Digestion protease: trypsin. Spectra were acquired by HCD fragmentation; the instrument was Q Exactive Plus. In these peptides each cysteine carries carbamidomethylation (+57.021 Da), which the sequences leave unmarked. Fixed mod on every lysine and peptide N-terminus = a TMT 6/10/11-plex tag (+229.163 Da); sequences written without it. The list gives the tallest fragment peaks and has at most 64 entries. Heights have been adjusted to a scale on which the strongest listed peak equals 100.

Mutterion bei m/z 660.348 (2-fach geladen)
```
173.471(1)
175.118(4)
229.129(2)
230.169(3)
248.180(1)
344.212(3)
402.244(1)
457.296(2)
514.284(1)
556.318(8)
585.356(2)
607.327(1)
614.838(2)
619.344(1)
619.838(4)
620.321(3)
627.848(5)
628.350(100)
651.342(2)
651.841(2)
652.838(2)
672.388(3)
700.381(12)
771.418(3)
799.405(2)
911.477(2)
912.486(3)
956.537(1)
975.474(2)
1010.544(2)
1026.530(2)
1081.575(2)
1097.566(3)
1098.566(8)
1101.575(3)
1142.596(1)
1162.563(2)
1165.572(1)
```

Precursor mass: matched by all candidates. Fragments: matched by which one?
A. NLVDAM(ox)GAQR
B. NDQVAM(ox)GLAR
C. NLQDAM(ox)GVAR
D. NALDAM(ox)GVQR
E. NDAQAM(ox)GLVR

Answer: C

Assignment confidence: 99%
Interpreted peaks: 175.118 is y(1), 229.129 is y(2)-NH3, 230.169 is cleaved tag, 344.212 is b(1), 402.244 is y(4), 457.296 is b(2), 556.318 is y(6)-CH4SO, 585.356 is b(3), 620.321 is y(6), 628.350 is precursor-CH4SO²⁺, 651.342 is precursor-H2O²⁺, 651.841 is precursor-NH3²⁺, 672.388 is a(4), 700.381 is b(4), 771.418 is b(5), 799.405 is y(8)-CH4SO, 911.477 is b(7)-CH4SO, 912.486 is y(9)-CH4SO, 975.474 is b(7), 1010.544 is b(8)-CH4SO, 1081.575 is b(9)-CH4SO